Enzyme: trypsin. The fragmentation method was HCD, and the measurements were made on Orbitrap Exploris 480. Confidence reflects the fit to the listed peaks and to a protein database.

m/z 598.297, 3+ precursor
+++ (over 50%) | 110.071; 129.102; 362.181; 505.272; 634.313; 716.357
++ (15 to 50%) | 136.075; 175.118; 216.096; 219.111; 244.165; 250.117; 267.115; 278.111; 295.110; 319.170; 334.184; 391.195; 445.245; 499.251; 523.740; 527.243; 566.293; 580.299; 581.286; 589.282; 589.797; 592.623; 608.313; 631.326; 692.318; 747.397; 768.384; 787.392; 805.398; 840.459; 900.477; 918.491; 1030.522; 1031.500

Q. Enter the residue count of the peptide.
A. 17 residues in total.

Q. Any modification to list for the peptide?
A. Affirmative: cyclisation to pyroglutamate on the N-terminus.

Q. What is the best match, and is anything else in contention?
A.
* [-17.0265]-QIHSEGKGPEIESVSGR (99%)

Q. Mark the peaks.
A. 110.071 immonium H, 634.313 y(6), 505.272 y(5), 362.181 b(3), 716.357 y(14)^2, 747.397 y(7), 175.118 y(1), 1030.522 y(10), 319.170 y(3), 334.184 a(3), 592.623 parent-NH3^3, 523.740 b(10)^2, 608.313 y(12)^2

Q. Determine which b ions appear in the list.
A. b3 and b10.

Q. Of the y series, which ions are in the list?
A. y1, y3, y5, y6, y7, y10, y12 and y14.